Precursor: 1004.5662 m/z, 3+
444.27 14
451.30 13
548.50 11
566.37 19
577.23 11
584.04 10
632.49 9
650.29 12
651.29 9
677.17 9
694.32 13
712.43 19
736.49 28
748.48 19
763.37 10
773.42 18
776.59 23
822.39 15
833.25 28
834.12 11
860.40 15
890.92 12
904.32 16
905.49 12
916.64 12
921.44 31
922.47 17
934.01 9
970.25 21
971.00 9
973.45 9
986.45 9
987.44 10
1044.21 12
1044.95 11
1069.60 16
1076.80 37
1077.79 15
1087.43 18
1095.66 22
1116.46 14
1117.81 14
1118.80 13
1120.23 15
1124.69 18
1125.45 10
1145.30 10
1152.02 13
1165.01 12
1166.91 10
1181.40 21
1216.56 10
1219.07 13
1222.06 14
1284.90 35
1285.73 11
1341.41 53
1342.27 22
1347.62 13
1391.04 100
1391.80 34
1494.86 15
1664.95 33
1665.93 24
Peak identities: 444.27 (y4) | 773.42 (y7) | 860.40 (y8) | 973.45 (y9) | 1087.43 (y10) | 1216.56 (y11) | 1347.62 (y12) | 1095.66 (b8) | 1166.91 (b9) | 1494.86 (b13) | 776.59 (b14++) | 1664.95 (b15) | 833.25 (b15++) | 1076.80 (b19++) | 1120.23 (b20++) | 1284.90 (b23++) | 1341.41 (b24++) | 1391.04 (b25++) | 1069.60 (y10-H2O) | 1665.93 (b15 M+1)
Possible peptides:
1. [TMTpro]-APILLALVAGEAAGIMENISDDVIVGR	90%
Modified residues: a TMTpro tag on the N-terminus
Formula: C127[13C]7H228N32[15N]2O41S
Calculated mass: 3010.6697 Da
Mass error: +2.3 ppm
Intensity explained: 45%
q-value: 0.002
Protein's organism: Homo sapiens

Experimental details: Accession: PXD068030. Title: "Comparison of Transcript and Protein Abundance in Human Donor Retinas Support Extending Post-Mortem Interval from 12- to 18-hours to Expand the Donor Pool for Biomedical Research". Origin (species): Homo sapiens. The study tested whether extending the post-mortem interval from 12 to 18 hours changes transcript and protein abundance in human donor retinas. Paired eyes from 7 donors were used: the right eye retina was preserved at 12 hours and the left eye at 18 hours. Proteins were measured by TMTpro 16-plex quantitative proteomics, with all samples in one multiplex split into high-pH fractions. Recorded for this sample: material: retina (macular punch inferior to fovea); mixed in multiplex: post-mortem interval 12 h and 18 h, 7 donors; fraction: high pH fraction 35% acetonitrile. Proteolytic enzyme: trypsin. Mass spectrometer: Orbitrap Eclipse. Fragmentation method: CID. Fragment tolerance: 0.5 m/z.